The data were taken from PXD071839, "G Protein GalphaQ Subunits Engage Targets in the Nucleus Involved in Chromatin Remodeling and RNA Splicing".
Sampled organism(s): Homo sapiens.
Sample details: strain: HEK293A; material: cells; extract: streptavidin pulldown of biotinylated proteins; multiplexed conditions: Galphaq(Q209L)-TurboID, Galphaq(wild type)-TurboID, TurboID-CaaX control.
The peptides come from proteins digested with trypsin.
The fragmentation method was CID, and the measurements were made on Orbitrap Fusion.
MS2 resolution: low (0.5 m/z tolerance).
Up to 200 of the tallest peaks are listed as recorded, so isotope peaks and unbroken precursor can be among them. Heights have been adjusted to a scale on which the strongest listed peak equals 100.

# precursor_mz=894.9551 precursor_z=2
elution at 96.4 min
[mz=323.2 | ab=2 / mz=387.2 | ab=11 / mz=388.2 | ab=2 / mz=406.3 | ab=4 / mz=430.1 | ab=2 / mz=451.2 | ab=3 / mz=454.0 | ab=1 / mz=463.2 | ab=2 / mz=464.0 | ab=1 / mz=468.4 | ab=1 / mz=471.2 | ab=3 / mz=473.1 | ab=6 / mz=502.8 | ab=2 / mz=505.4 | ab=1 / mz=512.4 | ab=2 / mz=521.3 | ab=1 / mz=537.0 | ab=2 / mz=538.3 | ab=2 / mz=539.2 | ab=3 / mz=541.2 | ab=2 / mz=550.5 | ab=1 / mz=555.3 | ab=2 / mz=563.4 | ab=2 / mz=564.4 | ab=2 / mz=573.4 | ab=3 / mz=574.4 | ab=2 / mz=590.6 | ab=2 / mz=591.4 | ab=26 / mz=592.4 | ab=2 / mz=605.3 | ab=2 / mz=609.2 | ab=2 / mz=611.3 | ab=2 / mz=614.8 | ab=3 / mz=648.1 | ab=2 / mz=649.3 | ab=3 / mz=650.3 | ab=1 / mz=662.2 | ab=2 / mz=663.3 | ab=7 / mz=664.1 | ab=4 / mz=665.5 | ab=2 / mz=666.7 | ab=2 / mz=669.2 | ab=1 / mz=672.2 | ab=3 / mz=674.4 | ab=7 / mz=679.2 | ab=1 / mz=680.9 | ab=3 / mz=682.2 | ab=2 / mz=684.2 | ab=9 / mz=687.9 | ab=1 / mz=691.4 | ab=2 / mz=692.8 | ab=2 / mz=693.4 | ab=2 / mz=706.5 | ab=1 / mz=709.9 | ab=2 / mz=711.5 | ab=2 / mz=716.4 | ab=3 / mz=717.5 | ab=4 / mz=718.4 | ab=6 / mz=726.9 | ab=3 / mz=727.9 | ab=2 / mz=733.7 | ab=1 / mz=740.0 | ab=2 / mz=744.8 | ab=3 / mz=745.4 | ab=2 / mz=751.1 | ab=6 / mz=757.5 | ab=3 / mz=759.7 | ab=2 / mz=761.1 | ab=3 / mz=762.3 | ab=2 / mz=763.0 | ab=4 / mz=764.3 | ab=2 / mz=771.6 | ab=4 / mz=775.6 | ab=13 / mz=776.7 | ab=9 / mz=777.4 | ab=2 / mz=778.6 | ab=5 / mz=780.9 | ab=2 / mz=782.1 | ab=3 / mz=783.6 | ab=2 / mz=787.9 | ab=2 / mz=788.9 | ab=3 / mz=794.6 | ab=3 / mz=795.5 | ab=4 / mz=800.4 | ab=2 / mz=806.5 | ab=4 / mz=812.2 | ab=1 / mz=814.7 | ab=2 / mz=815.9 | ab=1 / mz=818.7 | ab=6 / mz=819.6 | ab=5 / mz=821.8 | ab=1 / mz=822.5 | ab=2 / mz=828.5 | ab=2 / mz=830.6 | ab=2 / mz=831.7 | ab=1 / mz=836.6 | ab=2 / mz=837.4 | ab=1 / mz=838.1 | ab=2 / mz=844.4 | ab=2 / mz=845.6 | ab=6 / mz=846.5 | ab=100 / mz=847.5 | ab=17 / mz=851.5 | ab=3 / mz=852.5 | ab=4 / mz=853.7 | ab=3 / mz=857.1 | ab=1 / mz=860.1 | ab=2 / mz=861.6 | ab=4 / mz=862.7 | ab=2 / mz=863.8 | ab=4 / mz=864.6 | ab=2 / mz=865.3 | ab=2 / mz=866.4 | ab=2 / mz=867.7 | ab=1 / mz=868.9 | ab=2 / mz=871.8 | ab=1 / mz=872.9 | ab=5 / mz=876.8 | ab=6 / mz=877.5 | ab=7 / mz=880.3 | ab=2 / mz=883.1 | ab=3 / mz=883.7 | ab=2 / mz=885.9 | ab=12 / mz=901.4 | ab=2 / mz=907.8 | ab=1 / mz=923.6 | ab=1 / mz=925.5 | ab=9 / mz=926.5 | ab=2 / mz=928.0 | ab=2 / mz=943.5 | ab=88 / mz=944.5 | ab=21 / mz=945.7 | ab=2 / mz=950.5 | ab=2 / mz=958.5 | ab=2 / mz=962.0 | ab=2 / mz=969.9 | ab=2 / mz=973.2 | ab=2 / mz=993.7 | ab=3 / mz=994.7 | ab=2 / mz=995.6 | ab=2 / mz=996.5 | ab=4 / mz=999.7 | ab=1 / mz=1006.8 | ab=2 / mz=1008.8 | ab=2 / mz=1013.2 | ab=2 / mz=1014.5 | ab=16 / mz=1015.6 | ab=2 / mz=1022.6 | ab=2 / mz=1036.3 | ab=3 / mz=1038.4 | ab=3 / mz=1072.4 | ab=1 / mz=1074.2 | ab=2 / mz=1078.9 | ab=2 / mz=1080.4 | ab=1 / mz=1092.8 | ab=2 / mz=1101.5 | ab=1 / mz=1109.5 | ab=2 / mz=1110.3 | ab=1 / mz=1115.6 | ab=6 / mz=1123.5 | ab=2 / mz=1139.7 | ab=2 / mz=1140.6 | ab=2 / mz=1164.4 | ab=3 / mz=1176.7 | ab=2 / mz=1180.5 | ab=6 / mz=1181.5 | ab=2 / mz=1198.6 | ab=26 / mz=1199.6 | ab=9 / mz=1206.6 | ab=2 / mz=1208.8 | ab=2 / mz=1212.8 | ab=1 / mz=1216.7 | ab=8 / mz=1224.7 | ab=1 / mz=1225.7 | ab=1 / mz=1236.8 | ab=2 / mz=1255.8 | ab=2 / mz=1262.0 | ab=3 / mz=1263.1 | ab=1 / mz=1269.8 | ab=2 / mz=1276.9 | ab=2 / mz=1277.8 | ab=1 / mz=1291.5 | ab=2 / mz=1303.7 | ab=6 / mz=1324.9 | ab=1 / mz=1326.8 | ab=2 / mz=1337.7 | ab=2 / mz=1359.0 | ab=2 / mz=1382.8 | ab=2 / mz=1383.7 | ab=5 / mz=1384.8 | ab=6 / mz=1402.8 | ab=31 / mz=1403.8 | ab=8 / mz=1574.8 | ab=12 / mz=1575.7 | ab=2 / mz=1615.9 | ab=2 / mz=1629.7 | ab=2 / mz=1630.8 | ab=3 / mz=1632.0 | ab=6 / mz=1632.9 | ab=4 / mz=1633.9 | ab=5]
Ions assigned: 387.2 y4; 674.4 y7; 943.5 y10; 1014.5 y11; 1198.6 y13; 1383.7 y15; 406.3 b1; 591.4 b3; 775.6 b5; 1115.6 b9; 1216.7 b10; 1303.7 b11; 1402.8 b12; 1574.8 b14; 555.3 y6-H2O; 996.5 y11-H2O; 757.5 b5-H2O; 1384.8 b12-H2O; 563.4 a3; 846.5 b6 or y9; 925.5 y10-H2O or b7-H2O; 885.9 precursor-H2O^2; 388.2 y4+i; 592.4 b3+i; 944.5 y10+i; 1015.6 y11+i; 1403.8 b12+i; 1575.7 b14+i
Top candidate: (tmtpro)-TGQPSAPGDTSVN(deam)GPV
How sure: fairly confident, 95%
Mods: a TMTpro tag on the N-terminus and deamidation on N13; Calculated monoisotopic mass: 1787.8862 Da; Error: +5.3 ppm; Intensity explained: 49%; Bonds covered: 9 of 15; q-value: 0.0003; Species: Homo sapiens; Precursor neutral mass: 1787.896 Da; Residues the ladder does not order: G2-Q3, P4-S5, P7-D9, N13-G14, P15-V16